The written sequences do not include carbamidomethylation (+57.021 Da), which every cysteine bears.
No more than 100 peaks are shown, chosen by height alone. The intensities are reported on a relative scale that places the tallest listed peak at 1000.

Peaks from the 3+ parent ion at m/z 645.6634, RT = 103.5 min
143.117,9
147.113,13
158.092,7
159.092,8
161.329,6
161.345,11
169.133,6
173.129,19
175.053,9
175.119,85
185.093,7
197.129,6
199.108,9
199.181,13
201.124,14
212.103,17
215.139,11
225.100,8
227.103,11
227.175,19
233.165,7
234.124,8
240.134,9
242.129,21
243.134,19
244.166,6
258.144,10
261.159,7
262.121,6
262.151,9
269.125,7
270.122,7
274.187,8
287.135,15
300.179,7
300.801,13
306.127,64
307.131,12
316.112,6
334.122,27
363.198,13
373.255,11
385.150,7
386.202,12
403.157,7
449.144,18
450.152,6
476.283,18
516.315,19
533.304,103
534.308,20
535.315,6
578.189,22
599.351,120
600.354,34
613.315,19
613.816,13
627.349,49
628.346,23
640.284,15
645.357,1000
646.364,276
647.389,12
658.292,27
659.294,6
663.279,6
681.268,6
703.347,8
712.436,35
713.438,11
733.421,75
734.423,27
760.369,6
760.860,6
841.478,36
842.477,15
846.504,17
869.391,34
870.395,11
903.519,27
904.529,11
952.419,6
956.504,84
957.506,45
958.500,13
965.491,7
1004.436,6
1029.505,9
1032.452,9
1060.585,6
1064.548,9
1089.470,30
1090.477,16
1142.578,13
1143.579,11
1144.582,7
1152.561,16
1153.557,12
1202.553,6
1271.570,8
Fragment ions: 175.119 (y1) | 262.151 (y2) | 363.198 (y3) | 476.283 (y4) | 533.304 (y5) | 733.421 (y7) | 846.504 (y8) | 903.519 (y9) | 287.135 (b3) | 658.292 (b6) | 869.391 (b8) | 1032.452 (b9) | 1089.470 (b10) | 1202.553 (b11) | 158.092 (y1-NH3) | 269.125 (b3-H2O) | 640.284 (b6-H2O) | 1271.570 (b12-H2O) | 240.134 (internal GLS-H2O) | 258.144 (internal GLS) | 534.308 (y5 iso1) | 535.315 (y5 iso2) | 659.294 (b6 iso1) | 734.423 (y7 iso1) | 870.395 (b8 iso1) | 904.529 (y9 iso1) | 1090.477 (b10 iso1)
First choice: AQSHSFPNYGLSLGLTSR
Assignment confidence: 0.99
Theoretical neutral mass: 1933.9646 Da; Explained intensity: 20%; Bonds covered: 11 of 17; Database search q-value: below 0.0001; Measured neutral mass: 1933.968 Da
Apparently also in the isolation window: M(+15.99)WDELPEVVR (2+), giving 274.187 (y2) | 334.122 (b2) | 373.255 (y3) | 578.189 (b4) | 599.351 (y5) | 712.436 (y6) | 841.478 (y7) | 956.504 (y8) | 1142.578 (y9)

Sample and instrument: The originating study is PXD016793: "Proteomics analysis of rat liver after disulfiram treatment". Biological source: Rattus norvegicus. Experimental condition: strain: Sprague-Dawley; material: liver; treatment: none (standard diet alone); dose: 0 mg/kg body weight; medium: standard diet; time: 12 weeks. For digestion, trypsin was used. Fragment spectra were generated by HCD and measured on Q Exactive.